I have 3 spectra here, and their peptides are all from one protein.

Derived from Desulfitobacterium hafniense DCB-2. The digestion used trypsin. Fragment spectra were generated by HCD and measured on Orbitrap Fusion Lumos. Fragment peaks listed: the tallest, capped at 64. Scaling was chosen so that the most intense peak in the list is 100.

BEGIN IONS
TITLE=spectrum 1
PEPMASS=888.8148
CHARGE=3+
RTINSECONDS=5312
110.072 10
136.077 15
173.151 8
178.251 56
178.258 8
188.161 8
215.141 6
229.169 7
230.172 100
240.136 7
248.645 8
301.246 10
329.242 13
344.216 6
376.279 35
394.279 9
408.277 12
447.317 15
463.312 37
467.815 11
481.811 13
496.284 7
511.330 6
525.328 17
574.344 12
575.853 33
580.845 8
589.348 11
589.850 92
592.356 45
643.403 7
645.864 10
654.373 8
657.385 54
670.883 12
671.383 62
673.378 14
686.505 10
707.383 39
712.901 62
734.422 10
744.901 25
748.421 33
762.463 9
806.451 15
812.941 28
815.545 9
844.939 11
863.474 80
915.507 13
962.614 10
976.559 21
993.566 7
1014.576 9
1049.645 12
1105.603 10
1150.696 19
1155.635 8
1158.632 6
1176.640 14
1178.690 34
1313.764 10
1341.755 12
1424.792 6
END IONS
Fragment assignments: y(1) +K[+229.1629] = 376.279, y(2) +S = 463.312, y(3) +E = 592.356, y(4) +D = 707.383, y(5) +V = 806.451, y(6) +G = 863.474, y(7) +I = 976.559, y(8) +E = 1105.603, y(9) +A = 1176.640, b(1) +[+229.1629]-V = 329.242, b(2) +K[+229.1629] = 686.505, b(3) +E = 815.545, b(3) 2+ = 408.277, b(4) +F = 962.614, b(4) 2+ = 481.811, b(5) +S = 1049.645, b(5) 2+ = 525.328, b(6) +E = 1178.690, b(6) 2+ = 589.850, b(7) +Y = 1341.755, b(7) 2+ = 671.383, b(8) 2+ +M[+15.9949] = 744.901, b(10) 2+ +AE = 844.939, y(3)-H2O = 574.344, y(9)-H2O = 1158.632, b(6)-H2O 2+ = 580.845, b(8)-CH4SO = 1424.792, a(1) = 301.246, a(6) = 1150.696, a(7) = 1313.764, imm(Y) = 136.077, intact tag = 230.172
Assignment: [+229.1629]-VK[+229.1629]EFSEYM[+15.9949]AEIGVDESK[+229.1629]
Posterior probability: 99%
Runners-up: nothing close

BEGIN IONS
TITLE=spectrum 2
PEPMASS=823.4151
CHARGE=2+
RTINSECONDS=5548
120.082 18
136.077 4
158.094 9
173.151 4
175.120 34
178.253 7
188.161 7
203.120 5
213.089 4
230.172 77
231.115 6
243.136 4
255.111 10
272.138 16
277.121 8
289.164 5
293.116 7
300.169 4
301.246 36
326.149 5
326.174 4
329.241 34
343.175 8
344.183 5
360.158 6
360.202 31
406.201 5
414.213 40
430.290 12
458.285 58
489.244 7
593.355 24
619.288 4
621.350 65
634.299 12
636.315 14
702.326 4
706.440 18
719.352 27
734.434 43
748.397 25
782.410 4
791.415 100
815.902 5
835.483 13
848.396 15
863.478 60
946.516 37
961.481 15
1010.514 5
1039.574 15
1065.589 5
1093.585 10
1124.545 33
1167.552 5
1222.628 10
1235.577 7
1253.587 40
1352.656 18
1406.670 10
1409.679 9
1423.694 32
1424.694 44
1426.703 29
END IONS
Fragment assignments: y(1) +R = 175.120, y(2) +N = 289.164, y(3) +A = 360.202, y(4) +E = 489.244, y(5) +F = 636.315, b(1) +[+229.1629]-V = 329.241, b(2) +E = 458.285, b(3) +Y = 621.350, b(4) +I = 734.434, b(5) +E = 863.478, b(6) +M[+15.9949] = 1010.514, y(1)-NH3 = 158.094, y(2)-NH3 = 272.138, y(3)-NH3 = 343.175, y(5)-NH3 = 619.288, y(6)-CH4SO = 719.352, y(7)-CH4SO = 848.396, y(8)-CH4SO = 961.481, y(9)-CH4SO = 1124.545, y(10)-CH4SO = 1253.587, b(6)-CH4SO = 946.516, b(7)-CH4SO = 1093.585, b(8)-CH4SO = 1222.628, a(1) = 301.246, a(2) = 430.290, a(3) = 593.355, a(4) = 706.440, a(5) = 835.483, precursor-CH4SO 2+ = 791.415, internal EYI = 406.201, imm(F) = 120.082, imm(Y) = 136.077, intact tag = 230.172
Assignment: [+229.1629]-VEYIEM[+15.9949]FEANR
Posterior probability: 99%
Runners-up: nothing close

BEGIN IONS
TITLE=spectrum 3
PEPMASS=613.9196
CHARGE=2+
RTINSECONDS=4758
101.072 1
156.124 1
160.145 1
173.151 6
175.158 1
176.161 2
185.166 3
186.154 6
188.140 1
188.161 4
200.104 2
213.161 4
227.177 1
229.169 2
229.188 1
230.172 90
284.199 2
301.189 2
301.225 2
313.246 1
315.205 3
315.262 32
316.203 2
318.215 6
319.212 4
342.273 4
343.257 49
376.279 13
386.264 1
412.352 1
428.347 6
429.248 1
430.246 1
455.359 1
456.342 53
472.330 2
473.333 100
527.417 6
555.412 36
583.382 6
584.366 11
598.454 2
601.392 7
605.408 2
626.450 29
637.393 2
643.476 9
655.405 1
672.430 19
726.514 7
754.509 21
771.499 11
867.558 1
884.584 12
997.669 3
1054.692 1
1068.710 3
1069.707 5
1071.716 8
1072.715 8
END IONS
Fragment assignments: y(1) +K[+229.1629] = 376.279, y(2) +P = 473.333, y(3) +Q = 601.392, y(4) +A = 672.430, y(5) +V = 771.499, y(6) +L = 884.584, b(1) +[+229.1629]-I = 343.257, b(2) +L = 456.342, b(3) +V = 555.412, b(4) +A = 626.450, b(5) +Q = 754.509, y(3)-H2O = 583.382, y(3)-NH3 = 584.366, y(4)-NH3 = 655.405, y(6)-NH3 = 867.558, a(1) = 315.262, a(2) = 428.347, a(3) = 527.417, a(4) = 598.454, a(5) = 726.514, precursor-NH3 2+ = 605.408, internal LV-CO = 185.166, internal AQ = 200.104, internal LV = 213.161, internal LVA = 284.199, imm(Q) = 101.072, intact tag = 230.172
Assignment: [+229.1629]-ILVAQPK[+229.1629]
Posterior probability: 99%
Runners-up: nothing close

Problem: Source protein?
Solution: Glycolate oxidase iron-sulfur subunit (Dhaf_4384, B8FVI7).

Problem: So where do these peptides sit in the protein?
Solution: ILVAQPK (163-169), VKEFSEYMAEIGVDESK (279-295), VEYIEMFEANR (332-342).

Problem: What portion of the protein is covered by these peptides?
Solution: 8% (35 of 414 residues).